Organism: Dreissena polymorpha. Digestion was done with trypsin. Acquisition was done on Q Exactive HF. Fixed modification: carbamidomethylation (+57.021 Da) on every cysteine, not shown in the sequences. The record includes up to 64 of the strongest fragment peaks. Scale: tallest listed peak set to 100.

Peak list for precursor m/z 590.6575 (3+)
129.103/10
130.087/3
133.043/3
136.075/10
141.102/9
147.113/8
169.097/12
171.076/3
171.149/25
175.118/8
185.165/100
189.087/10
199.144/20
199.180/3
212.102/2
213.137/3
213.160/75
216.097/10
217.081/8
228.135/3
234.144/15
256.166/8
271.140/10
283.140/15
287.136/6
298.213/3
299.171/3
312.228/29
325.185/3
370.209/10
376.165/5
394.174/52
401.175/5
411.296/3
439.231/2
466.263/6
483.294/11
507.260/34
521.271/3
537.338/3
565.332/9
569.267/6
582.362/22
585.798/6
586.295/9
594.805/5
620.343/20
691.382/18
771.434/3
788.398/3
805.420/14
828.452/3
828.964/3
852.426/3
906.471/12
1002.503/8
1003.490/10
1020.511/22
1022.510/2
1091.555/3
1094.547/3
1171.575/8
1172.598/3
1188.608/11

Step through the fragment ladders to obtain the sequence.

Given a precursor m/z of 590.6575 and a charge of 3+, the neutral mass equals 1768.951 Da.

Starting from water plus a proton (19.018), the y series reads from the C-terminus:
y1 147.113: +128.095 = K
y2 234.144: +87.031 = S
y3 394.174: +160.030 = C(+57.02)
y4 507.260: +113.086 = L/I
y5 620.343: +113.083 = L/I
y6 691.382: +71.039 = A
y7 805.420: +114.038 = N
y8 906.471: +101.051 = T
y9 1020.511: +114.040 = N
y10 1091.555: +71.044 = A
y11 1188.608: +97.053 = P
From the end of the y ladder to the whole peptide (MH+): 581.35 = an unread stretch

b series, read from the N-terminus, starting from a proton (1.007):
b2 213.160: +212.153 = a gap, perhaps L/I + V
b3 312.228: +99.068 = V
b4 411.296: +99.068 = V
b6 582.362: +171.066 = a gap, perhaps G + N

The steps fix [212.153]VV[171.066]PANTNALLCSK, where a mass stands for residues that they leave open. Each L may be isoleucine.

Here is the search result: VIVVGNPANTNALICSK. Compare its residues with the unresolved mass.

The gap of 212.153 is VI, calculated 212.152.
The gap of 171.066 is GN, calculated 171.064.
Peptide mass: 1768.951 Da (calculated).

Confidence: almost certain, 99%
Annotation:
m/z 147.113: y1
m/z 234.144: y2
m/z 394.174: y3
m/z 507.260: y4
m/z 620.343: y5
m/z 691.382: y6
m/z 805.420: y7
m/z 906.471: y8
m/z 1020.511: y9
m/z 1091.555: y10
m/z 1188.608: y11
m/z 594.805: y11^2+
m/z 213.160: b2
m/z 312.228: b3
m/z 411.296: b4
m/z 582.362: b6
m/z 129.103: y1-H2O
m/z 130.087: y1-NH3
m/z 376.165: y3-H2O
m/z 788.398: y7-NH3
m/z 1002.503: y9-H2O
m/z 1003.490: y9-NH3
m/z 1171.575: y11-NH3
m/z 585.798: y11-H2O^2+
m/z 586.295: y11-NH3^2+
m/z 565.332: b6-NH3
m/z 185.165: a2
m/z 141.102: int. PA-CO
m/z 169.097: int. PA
m/z 171.149: int. VV-CO
m/z 199.144: int. VV
m/z 212.102: int. NP
m/z 216.097: int. NT
m/z 256.166: int. VVG
m/z 271.140: int. VGN
m/z 283.140: int. NPA
m/z 287.136: int. ANT
m/z 298.213: int. ALI
m/z 299.171: int. NAL
m/z 370.209: int. VVGN
m/z 401.175: int. ANTN
m/z 569.267: int. PANTNA
m/z 133.043: Imm-C(cam)